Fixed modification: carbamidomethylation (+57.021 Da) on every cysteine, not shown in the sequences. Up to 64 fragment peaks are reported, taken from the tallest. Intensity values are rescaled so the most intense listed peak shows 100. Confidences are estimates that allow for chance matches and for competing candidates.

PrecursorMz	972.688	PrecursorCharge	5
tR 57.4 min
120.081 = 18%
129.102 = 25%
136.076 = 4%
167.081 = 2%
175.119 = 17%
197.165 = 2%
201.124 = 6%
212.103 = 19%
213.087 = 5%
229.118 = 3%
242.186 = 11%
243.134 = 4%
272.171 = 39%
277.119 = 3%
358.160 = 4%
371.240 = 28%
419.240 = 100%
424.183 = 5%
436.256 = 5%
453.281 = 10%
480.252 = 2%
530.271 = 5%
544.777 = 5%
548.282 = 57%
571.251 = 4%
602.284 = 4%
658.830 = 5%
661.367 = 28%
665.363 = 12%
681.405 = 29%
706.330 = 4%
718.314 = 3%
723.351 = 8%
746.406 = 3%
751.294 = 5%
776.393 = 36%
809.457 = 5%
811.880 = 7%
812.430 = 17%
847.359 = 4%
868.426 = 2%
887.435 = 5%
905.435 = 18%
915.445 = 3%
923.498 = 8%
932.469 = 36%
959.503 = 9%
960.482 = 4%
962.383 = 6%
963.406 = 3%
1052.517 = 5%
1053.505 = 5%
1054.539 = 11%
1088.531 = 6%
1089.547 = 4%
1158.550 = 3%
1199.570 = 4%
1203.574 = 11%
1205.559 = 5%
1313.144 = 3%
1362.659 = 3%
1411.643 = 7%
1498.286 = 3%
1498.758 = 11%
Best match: NPNYKGKWKPPMIDNPSYQGIWKPRKIPNPDFFEDLEPFR, highly likely
Mods: none; Elemental formula: C228H332N58O59S; Monoisotopic mass: 4858.4482 Da; Intensity explained: 60%; Taxon: Homo sapiens; Observed mass: 4858.404 Da
Matched peaks:
- imm F, 120.081
- imm Y, 136.076
- y1, 175.119
- internal ID-28, 201.124
- b2, 212.103
- internal PD, 213.087
- internal ID, 229.118
- internal KI, 242.186
- internal LE, 243.134
- internal FE, 277.119
- internal EDL, 358.160
- y3, 419.240
- internal FFE, 424.183
- internal KIPN, 453.281
- y4-18, 530.271
- y4, 548.282
- internal PMIDN, 571.251
- y5, 661.367
- y11(2+), 706.330
- internal PNPDFF, 718.314
- internal PDFFED, 751.294
- y6, 776.393
- y13(2+), 811.880
- y14(2+), 868.426
- y7, 905.435
- y15(2+), 932.469
- y9, 1199.570
- y11, 1411.643
- b25(2+), 1498.758

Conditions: The sample was prepared from Homo sapiens. Fragmentation | HCD.